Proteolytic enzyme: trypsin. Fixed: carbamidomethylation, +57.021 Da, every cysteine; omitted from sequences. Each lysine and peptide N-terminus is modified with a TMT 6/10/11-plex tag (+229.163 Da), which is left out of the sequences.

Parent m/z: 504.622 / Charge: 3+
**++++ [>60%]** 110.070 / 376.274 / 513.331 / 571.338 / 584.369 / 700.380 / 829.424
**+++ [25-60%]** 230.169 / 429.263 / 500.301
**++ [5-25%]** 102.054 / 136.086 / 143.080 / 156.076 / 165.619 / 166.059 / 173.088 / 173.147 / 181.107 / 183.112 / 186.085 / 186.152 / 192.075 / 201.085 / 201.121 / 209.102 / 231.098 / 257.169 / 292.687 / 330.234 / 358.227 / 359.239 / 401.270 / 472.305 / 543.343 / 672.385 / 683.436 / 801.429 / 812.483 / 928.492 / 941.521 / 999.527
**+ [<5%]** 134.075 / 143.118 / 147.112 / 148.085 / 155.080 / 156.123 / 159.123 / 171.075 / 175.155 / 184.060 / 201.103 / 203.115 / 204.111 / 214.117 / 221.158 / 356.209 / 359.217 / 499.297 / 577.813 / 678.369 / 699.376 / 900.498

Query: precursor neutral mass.
Result 1510.844 Da; calc: (m/z − 1.00728) × 3.

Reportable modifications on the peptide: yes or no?
Modifications to report: none.

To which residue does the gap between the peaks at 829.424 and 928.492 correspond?
The gap is 99.068, which matches valine (V), residue mass 99.068.

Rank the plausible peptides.
QAAAEEVAHK (secure, 99%)

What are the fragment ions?
102.054 -> E immonium, 110.070 -> H immonium, 143.080 -> internal-AA, 181.107 -> internal-AH-CO, 201.085 -> internal-AE, 209.102 -> internal-AH, 214.117 -> internal-AAA, 230.169 -> cleaved tag, 257.169 -> y_2++, 292.687 -> y_3++, 330.234 -> a_1, 358.227 -> b_1, 376.274 -> y_1, 401.270 -> a_2, 429.263 -> b_2, 472.305 -> a_3, 500.301 -> b_3, 513.331 -> y_2, 543.343 -> a_4, 571.338 -> b_4, 584.369 -> y_3, 672.385 -> a_5, 683.436 -> y_4, 700.380 -> b_5, 801.429 -> a_6, 812.483 -> y_5, 829.424 -> b_6, 900.498 -> a_7, 928.492 -> b_7, 941.521 -> y_6, 999.527 -> b_8